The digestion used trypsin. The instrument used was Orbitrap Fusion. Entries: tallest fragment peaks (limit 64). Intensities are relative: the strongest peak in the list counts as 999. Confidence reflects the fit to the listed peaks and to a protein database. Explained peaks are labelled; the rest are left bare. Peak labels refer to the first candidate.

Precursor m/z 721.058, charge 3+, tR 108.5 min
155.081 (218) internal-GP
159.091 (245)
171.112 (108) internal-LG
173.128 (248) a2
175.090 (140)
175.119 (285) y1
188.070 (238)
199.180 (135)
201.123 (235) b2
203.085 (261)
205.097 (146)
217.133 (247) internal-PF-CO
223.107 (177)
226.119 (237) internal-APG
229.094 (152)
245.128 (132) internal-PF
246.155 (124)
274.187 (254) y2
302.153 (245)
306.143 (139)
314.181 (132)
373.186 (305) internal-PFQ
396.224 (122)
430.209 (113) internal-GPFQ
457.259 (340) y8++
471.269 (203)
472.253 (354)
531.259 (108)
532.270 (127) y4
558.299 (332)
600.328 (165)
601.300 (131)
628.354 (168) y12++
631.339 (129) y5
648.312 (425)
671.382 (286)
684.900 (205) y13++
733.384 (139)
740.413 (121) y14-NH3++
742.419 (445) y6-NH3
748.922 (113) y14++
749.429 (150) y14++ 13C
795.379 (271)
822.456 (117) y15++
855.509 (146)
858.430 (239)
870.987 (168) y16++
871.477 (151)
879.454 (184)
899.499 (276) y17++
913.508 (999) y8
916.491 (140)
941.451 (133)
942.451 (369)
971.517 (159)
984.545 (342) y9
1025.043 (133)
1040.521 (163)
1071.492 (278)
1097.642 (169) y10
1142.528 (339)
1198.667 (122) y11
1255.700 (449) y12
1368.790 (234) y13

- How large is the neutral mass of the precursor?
  Using (m/z − 1.00728) × 3, the mass is 2160.152 Da.

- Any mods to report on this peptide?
  Nope.

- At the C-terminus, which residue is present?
  R, that is, arginine.

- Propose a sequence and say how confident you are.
  ISYGPFQLGTLAPGKVEEVR
Match confidence: almost certain, 99%
Could also be: n/a

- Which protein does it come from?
  Pseudouridine synthase (SPO2984, Q5LP66, Ruegeria pomeroyi), residues 213 to 232.

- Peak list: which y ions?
  y1, y2, y4, y5, y8, y9, y10, y11, y12, y13, y14, y15, y16 and y17.